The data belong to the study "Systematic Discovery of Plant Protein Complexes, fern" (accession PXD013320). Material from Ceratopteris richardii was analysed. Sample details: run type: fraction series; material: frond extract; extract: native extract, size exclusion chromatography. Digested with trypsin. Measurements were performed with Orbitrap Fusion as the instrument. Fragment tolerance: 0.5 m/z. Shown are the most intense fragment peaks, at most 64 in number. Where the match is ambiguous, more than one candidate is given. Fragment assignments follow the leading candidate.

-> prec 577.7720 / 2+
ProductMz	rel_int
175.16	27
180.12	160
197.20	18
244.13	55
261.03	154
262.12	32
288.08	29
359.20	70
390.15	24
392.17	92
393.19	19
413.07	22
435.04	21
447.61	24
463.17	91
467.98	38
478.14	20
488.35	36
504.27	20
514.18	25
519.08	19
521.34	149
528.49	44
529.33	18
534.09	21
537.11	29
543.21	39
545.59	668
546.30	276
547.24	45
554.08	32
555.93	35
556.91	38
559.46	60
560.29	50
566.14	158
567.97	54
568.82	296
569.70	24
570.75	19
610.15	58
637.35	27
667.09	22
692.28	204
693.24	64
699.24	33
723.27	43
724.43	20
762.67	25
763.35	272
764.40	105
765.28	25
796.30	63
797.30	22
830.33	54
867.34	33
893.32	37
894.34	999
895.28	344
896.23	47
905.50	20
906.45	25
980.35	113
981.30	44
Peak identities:
| m/z | ion |
|---|---|
| 175.16 | y1 +R |
| 288.08 | y2 +L |
| 359.20 | y3 +A |
| 488.35 | y4 +E |
| 692.28 | y6 +M(ox)G |
| 763.35 | y7 +A |
| 894.34 | y8 +M |
| 521.34 | y9++ +M(ox) |
| 261.03 | b2 +LM(ox) |
| 392.17 | b3 +M |
| 463.17 | b4 +A |
| 610.15 | b5 +M(ox) |
| 796.30 | b7 +GE |
| 867.34 | b8 +A |
| 980.35 | b9 +L |
| 568.82 | parent-H2O++ |
| 393.19 | b3 M+1 |
| 693.24 | y6 M+1 |
| 764.40 | y7 M+1 |
| 797.30 | b7 M+1 |
| 895.28 | y8 M+1 |
| 981.30 | b9 M+1 |
Likeliest peptide: LM(ox)MAM(ox)GEALR (firm)
Elemental formula: C46H83N13O15S3
Monoisotopic mass: 1153.5294 Da
Error: +0.1 ppm
Matched intensity: 57%
Bonds covered: 9 of 9
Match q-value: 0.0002
Protein match: Sedoheptulose-1,7-bisphosphatase, chloroplastic (KP509_06G067900, A0A8T2ULA7)
Position in protein: 97-106
Species: Ceratopteris richardii